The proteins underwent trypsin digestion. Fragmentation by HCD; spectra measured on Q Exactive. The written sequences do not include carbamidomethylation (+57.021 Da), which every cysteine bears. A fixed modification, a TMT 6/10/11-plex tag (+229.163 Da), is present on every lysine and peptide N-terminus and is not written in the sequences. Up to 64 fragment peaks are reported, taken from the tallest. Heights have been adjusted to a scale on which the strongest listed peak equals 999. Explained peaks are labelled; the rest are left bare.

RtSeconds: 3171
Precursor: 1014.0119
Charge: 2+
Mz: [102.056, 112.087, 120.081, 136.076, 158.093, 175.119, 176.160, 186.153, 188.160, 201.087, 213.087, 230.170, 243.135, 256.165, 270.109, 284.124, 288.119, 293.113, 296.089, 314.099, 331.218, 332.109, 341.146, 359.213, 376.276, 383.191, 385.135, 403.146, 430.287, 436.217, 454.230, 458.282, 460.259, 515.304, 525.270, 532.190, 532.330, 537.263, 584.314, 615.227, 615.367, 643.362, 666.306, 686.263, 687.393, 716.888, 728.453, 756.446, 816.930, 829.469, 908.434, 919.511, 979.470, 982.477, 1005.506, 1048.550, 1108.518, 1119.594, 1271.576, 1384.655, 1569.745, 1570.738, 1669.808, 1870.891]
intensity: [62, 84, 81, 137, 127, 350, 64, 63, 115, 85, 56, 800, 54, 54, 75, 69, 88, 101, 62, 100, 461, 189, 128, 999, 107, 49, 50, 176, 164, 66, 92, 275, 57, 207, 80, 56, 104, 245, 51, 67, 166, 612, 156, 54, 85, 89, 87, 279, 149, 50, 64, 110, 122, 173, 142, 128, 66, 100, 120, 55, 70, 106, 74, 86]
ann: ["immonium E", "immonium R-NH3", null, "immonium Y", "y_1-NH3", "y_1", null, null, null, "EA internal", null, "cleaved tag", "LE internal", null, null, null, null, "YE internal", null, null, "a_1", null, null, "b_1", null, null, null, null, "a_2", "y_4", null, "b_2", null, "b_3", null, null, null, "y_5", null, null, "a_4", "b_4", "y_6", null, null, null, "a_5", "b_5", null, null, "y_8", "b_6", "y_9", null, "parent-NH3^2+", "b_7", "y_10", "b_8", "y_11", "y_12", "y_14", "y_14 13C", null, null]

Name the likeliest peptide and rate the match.
EVGQIYEALEETSSSR (0.99)